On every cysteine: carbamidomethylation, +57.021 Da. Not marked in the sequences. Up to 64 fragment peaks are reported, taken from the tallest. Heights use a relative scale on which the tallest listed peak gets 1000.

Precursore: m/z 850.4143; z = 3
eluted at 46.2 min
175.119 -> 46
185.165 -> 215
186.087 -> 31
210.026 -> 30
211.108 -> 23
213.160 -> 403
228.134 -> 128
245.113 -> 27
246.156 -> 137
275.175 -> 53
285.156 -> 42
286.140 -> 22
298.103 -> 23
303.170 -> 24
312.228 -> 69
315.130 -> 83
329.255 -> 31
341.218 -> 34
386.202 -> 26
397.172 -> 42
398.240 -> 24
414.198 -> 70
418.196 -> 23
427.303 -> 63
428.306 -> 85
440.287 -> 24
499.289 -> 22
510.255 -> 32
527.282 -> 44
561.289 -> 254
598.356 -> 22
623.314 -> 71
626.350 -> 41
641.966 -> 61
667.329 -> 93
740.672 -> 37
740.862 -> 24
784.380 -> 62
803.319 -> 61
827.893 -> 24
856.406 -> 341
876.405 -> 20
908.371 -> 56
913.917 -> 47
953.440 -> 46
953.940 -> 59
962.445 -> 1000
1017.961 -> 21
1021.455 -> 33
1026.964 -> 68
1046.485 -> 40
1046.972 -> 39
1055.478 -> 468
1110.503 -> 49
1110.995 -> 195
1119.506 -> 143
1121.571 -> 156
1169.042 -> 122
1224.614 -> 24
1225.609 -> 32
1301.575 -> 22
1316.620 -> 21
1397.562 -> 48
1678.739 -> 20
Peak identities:
ion	m/z
y(1)	175.119
a(2)	185.165
QG internal	186.087
b(2)	213.160
VQ internal	228.134
y(2)	246.156
VQG internal	285.156
b(3)	312.228
QGE internal	315.130
LVQ internal	341.218
LVQG internal	398.240
VQGE internal	414.198
b(4)	440.287
y(10)++	561.289
a(6)	598.356
y(5)	623.314
b(6)	626.350
y(12)++	667.329
y(13)++	740.862
y(14)++	784.380
y(15)++	827.893
y(16)++	856.406
y(17)++	913.917
y(18)-H2O++	953.440
y(18)-NH3++	953.940
y(18)++	962.445
y(19)-H2O++	1017.961
y(19)++	1026.964
y(20)-NH3++	1046.972
y(20)++	1055.478
y(21)-H2O++	1110.503
y(21)-NH3++	1110.995
y(21)++	1119.506
y(10)	1121.571
y(22)++	1169.042
y(12)-NH3	1316.620
Top hit: VLVQGEPDGSSFPN[+0.9840]GGIRDTFEAR
Estimated confidence: near certain, 99%
Next best: n/a
Mods: deamidation on N14
Calculated mass: 2548.2194 Da
Bond coverage: 15 of 23
Protein match: Glutamate--ammonia ligase (glnN, P77970)
Location: 123-146
Protein's organism: Synechocystis sp.
Precursor neutral mass: 2548.221 Da

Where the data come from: Biological source: Synechocystis sp. PCC 6803 substr. GT-I. Recorded for this sample: strain: PCC 6803 substrain GT-I; material: cells; medium: BG-11; setting: turbidostat photobioreactor, artificial day-night light regime, 7% CO2. Protease: trypsin. Spectra were acquired by HCD fragmentation; the instrument was Q Exactive HF.